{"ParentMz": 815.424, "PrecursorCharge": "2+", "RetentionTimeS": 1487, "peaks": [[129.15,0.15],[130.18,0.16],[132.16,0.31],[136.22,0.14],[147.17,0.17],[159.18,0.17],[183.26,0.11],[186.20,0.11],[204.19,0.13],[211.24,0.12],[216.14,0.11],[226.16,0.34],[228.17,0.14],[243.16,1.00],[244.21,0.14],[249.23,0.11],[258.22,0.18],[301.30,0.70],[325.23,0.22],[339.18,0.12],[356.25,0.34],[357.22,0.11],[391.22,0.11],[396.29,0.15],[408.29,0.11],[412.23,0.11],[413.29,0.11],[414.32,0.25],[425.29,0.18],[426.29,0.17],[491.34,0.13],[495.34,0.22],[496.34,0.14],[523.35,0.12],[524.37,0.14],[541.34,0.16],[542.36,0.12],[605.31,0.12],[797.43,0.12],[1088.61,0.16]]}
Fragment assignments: b_2 (243.16); y_3 (301.30); b_3 (356.25); b_2-NH3 (226.16); y_4 (414.32); b_4-H2O (425.29); y_1 (147.17); y_11 or b_11 (1088.61); y_1-NH3 (130.18); y_4-H2O (396.29); y_1-H2O (129.15); b_5-H2O or y_5-H2O (524.37); y_2 (204.19); b_3-NH3 (339.18); b_5 or y_5 (542.36); y_2-H2O (186.20); b_3 M+1 (357.22)
First choice: NQISVGSSSEVQLPGK [99%]
Formula: C68H116N20O26 | Calculated mass: 1628.8370 Da | Matched intensity: 56% | Order not fixed by the main ion series: N1-Q2, S4-Q12

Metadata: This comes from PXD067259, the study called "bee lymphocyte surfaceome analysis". The sample analysed here came from Apis mellifera. Recorded for this sample: material: hemocytes; extract: cell-surface tryptic shaving peptides. The digestion used trypsin. Acquisition: HCD on Orbitrap Exploris 240. The fragment scans are low resolution (about ±0.5 m/z).